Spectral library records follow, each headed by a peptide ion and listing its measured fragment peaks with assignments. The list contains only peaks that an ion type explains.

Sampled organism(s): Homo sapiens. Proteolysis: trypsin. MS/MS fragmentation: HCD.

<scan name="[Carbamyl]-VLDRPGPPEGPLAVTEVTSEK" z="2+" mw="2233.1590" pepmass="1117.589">
<peakList>
<peak mz="129.10" intensity="253" label="y1-18"/>
<peak mz="143.08" intensity="129" label="b1"/>
<peak mz="147.11" intensity="381" label="y1"/>
<peak mz="231.10" intensity="229" label="internal-TE"/>
<peak mz="258.15" intensity="258" label="y2-18"/>
<peak mz="276.16" intensity="161" label="y2"/>
<peak mz="363.19" intensity="708" label="y3"/>
<peak mz="464.24" intensity="999" label="y4"/>
<peak mz="527.29" intensity="551" label="b4"/>
<peak mz="563.31" intensity="280" label="y5"/>
<peak mz="681.37" intensity="146" label="b6"/>
<peak mz="692.35" intensity="316" label="y6"/>
<peak mz="777.41" intensity="142" label="y15^2+"/>
<peak mz="793.39" intensity="289" label="y7"/>
<peak mz="932.49" intensity="330" label="y18^2+"/>
<peak mz="963.50" intensity="248" label="y9"/>
<peak mz="1004.51" intensity="569" label="b9"/>
<peak mz="1061.54" intensity="462" label="b10"/>
<peak mz="1109.08" intensity="847" label="p-17^2+"/>
<peak mz="1342.71" intensity="363" label="b13"/>
<peak mz="1413.78" intensity="224" label="a14"/>
<peak mz="1441.79" intensity="288" label="b14"/>
<peak mz="1442.78" intensity="326" label="b14 isotope"/>
<peak mz="1671.88" intensity="576" label="b16"/>
<peak mz="1707.89" intensity="189" label="y17"/>
<peak mz="1708.89" intensity="280" label="y17 isotope"/>
</peakList>
</scan>
Match confidence: 0.99